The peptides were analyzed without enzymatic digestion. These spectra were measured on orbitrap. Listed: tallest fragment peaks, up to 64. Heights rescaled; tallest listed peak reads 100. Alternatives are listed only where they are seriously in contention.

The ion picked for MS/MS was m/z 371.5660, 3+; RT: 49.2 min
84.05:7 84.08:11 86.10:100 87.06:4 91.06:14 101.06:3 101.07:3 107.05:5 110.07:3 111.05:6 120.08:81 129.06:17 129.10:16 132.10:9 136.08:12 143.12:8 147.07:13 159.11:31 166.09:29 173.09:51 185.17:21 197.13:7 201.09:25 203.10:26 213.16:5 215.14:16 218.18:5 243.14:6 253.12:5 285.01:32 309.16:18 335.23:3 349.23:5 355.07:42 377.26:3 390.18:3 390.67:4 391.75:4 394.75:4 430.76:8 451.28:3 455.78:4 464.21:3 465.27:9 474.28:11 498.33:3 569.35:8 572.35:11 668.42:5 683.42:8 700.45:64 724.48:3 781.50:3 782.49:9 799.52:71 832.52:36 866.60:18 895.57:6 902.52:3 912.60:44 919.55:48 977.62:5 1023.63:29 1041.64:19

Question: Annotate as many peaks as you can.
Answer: y1 132.10 | y5 572.35 | y6 700.45 | y7 799.52 | y8 912.60 | y9 1041.64 | b2 201.09 | y6-17 683.42 | y7-17 782.49 | y7-17(2+) 391.75 | y8-17 895.57 | y9-18 1023.63 | a2 173.09 | internal-IV-28 185.17 | internal-IV 213.16 | internal-EI-28 215.14 | internal-EI 243.14 | imm. E-18 84.05 | imm. K-17 84.08 | imm. L/I 86.10 | imm. N 87.06

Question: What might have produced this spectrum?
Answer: AEIVKRLNGI, probability 0.99

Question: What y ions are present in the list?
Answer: y1, y5, y6, y7, y8 and y9.